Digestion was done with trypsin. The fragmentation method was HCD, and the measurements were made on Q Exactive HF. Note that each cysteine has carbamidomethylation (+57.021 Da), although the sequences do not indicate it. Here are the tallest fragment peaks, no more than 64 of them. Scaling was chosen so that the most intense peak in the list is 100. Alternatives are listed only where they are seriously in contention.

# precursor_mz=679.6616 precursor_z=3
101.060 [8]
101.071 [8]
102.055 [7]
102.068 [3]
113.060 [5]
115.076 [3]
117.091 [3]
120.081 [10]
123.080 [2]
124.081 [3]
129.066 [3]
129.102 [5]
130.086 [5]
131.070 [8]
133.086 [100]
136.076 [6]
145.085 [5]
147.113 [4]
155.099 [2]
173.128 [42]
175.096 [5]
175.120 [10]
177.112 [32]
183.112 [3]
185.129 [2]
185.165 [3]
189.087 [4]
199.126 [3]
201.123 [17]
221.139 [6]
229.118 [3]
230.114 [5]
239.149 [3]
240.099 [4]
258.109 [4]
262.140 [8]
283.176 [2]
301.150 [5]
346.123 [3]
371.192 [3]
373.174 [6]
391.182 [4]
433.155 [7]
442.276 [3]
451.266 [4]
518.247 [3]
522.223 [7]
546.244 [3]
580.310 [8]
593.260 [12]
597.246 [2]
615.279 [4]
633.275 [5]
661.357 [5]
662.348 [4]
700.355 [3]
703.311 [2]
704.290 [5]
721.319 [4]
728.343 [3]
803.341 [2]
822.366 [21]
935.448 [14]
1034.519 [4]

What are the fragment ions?
147.113: y1
262.140: y2
391.182: y3
522.223: y4
593.260: y5
721.319: y6
822.366: y7
935.448: y8
1034.519: y9
201.123: b2
518.247: b5
633.275: b6
129.102: y1-H2O
130.086: y1-NH3
373.174: y3-H2O
703.311: y6-H2O
704.290: y6-NH3
183.112: b2-H2O
371.192: b4-H2O
728.343: b7-H2O
173.128: a2
301.150: int(TQA)
346.123: int(TED)
433.155: int(STED)
101.071: Q immonium
102.055: E immonium

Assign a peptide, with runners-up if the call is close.
SLSTEDIEQVLTQAMEDK
Confidence: 99%
Competing matches: none close

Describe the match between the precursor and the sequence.
Calculated m/z 679.6613 implies an error of +0.5 ppm.

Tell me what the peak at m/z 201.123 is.
m/z 201.123 is labelled b2, which refers to the first 2 residues (SL), charge 1+.

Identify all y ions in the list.
y1, y2, y3, y4, y5, y6, y7, y8 and y9.

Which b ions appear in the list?
b2, b5 and b6.